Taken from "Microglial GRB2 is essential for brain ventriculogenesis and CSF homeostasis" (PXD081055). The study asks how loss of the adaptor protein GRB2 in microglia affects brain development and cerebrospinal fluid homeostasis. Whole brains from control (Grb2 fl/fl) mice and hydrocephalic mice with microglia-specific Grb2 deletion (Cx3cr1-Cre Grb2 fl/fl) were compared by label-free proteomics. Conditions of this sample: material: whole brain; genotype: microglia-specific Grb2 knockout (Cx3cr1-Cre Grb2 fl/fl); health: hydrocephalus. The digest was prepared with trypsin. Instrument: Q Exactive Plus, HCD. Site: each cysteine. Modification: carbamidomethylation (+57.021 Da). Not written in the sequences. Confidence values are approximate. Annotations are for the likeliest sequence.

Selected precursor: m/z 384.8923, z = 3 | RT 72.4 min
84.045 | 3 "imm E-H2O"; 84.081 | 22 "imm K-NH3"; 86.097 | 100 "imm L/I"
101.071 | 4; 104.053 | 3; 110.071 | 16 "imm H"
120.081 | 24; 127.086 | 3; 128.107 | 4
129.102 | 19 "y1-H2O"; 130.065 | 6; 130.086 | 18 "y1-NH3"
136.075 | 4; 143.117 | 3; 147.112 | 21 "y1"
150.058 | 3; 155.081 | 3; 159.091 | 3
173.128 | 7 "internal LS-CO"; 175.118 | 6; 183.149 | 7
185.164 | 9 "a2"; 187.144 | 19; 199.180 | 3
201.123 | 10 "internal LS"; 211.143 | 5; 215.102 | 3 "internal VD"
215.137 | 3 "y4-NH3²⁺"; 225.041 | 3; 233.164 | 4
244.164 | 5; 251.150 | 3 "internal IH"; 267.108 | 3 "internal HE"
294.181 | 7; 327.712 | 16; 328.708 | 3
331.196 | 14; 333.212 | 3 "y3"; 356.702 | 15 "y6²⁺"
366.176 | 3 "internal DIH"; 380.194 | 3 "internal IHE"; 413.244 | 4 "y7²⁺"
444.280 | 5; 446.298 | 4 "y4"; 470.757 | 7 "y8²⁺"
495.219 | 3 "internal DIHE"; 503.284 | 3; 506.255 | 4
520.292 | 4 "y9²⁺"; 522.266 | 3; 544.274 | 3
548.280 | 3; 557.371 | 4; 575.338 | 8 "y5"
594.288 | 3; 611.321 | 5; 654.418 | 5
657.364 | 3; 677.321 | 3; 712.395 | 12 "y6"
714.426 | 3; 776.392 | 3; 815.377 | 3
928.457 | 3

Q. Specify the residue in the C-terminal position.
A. It is lysine (K).

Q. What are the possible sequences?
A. IVDIHELSVK - 0.99

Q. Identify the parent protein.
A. Son of sevenless homolog 1 (Sos1, Q62245), residues 249 to 258.